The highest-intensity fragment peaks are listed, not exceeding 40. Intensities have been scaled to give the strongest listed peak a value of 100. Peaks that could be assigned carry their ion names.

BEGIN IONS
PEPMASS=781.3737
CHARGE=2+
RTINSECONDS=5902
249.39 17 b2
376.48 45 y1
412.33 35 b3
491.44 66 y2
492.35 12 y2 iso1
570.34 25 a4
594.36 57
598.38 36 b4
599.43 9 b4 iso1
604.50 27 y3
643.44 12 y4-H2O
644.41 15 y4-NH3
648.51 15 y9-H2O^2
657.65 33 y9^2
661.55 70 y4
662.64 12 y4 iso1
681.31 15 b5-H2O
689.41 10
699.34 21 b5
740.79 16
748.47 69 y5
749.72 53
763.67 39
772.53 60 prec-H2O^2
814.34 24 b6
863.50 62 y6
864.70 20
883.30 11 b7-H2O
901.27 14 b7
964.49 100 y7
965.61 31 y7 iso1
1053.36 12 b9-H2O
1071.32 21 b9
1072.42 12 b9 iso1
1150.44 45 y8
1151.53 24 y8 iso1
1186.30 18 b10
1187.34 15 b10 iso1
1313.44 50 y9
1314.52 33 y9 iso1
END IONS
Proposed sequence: TM[Oxidation]YWTDSGLDK[TMT6plex] - confident, 99%
Calculated monoisotopic mass: 1560.7333 Da
Mass error: -0.3 ppm
Intensity explained: 84%
Backbone bonds with an ion: 9 of 10
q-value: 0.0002
Observed mass: 1560.733 Da
Residues whose order the peaks leave open: T1-M2

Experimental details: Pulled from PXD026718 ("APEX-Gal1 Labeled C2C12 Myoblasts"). Taxon: Mus musculus. Digestion was done with trypsin. Acquired on Orbitrap Fusion with CID. Fragment tolerance: 0.5 m/z.